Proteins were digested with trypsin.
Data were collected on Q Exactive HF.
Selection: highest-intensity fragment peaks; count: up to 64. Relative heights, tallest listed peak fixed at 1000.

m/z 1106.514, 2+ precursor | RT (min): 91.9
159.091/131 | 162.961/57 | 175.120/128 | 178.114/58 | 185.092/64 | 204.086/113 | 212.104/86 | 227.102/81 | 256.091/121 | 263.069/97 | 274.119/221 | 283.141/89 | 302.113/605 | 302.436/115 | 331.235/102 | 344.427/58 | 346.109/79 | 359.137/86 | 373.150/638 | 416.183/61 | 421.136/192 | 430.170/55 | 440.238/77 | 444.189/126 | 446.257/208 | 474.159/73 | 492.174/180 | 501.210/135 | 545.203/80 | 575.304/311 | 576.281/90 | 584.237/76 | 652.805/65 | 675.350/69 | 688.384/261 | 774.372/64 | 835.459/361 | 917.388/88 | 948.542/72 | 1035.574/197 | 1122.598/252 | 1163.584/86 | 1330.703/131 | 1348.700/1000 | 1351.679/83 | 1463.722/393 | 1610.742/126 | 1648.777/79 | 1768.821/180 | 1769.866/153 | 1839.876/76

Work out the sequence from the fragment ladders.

Precursor m/z 1106.514 at 2+ works out to 2211.013 Da neutral mass.

Starting from water plus a proton (19.018), the y series reads from the C-terminus:
y? 331.235: +312.217 = maybe R + R
y? 446.257: +115.022 = D
y? 575.304: +129.047 = E
y? 688.384: +113.080 = L/I
y? 835.459: +147.075 = F
y? 948.542: +113.083 = L/I
y? 1035.574: +87.032 = S
y? 1122.598: +87.024 = S
y? 1348.700: +226.102 = a gap that fits E + P (order open)
y? 1463.722: +115.022 = D
y? 1610.742: +147.020 = M(+15.99)
y? 1768.821: +158.079 = a gap that fits A + S, or G + T (order open)
y? 1839.876: +71.055 = A
Going from the last y ion to the whole peptide (MH+): 372.14 = maybe W + W

The b ions, taken from the N-terminus, build up from a proton (1.007):
b2 302.113: +301.106 = a gap that fits D + W (order open)
b3 373.150: +71.037 = A
b4 444.189: +71.039 = A
b5 501.210: +57.021 = G

Given the precursor mass, the b ion at 501.210 and the y ion at 1610.742 break bonds that are 101.08 apart: T

Result: (301.106 Da)AAGTM[Oxidation]D(226.102 Da)SSLFLED(312.217 Da), incomplete where a mass is shown. Mass does not tell L from I, so L stands for either.

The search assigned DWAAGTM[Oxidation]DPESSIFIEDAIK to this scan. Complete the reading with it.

301.106: DW, 301.106 by calculation
226.102: PE, 226.095 by calculation
312.217: AIK, 312.216 by calculation
The peptide's calculated mass is 2211.004 Da.

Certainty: 99%
Annotation: 1348.70: y12, 373.15: b3, 302.11: b2, 1463.72: y13, 835.46: y7, 575.30: y5, 688.38: y6, 1122.60: y10, 274.12: a2, 446.26: y4, 1035.57: y9, 421.14: int GTM[Oxidation]D, 1768.82: y16, 501.21: b5, 1330.70: y12-18, 159.09: Imm-W, 1610.74: y14, 444.19: b4, 331.24: y3, 263.07: int M[Oxidation]D, 227.10: int PE, 1839.88: y17, 584.24: b6-18, 948.54: y8